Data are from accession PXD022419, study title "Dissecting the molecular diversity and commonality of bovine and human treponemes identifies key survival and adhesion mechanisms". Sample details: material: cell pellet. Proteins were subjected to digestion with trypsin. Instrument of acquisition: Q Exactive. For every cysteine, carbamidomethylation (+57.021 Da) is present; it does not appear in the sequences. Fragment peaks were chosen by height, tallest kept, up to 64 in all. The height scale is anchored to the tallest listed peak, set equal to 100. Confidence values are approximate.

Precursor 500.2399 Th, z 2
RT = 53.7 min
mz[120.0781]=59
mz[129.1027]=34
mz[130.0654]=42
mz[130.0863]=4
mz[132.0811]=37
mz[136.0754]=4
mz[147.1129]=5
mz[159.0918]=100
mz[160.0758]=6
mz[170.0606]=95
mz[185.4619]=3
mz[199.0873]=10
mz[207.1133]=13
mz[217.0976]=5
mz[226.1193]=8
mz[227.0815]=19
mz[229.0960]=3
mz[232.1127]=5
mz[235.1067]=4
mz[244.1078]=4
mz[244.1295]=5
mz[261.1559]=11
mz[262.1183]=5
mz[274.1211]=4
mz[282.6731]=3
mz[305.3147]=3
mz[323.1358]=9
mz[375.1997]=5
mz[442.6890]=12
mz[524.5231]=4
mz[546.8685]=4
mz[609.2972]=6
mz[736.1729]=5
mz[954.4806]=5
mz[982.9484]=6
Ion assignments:
- 147.1129: y1 +K
- 261.1559: y2 +N
- 375.1997: y3 +N
- 609.2972: y5 +SF
- 244.1078: b2 +WG
- 129.1027: y1-H2O
- 130.0863: y1-NH3
- 244.1295: y2-NH3
- 120.0781: imm F
- 159.0918: imm W
Possible identities:
1. WGFSFNNK 99%
Modified residues: none
Calculated monoisotopic mass: 998.4610 Da
Precursor error: +4.2 ppm
Intensity explained: 43%
Bond coverage: 5 of 7
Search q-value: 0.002
Neutral mass: 998.465 Da
Order not shown by the fragments: W1-G2, S4-F5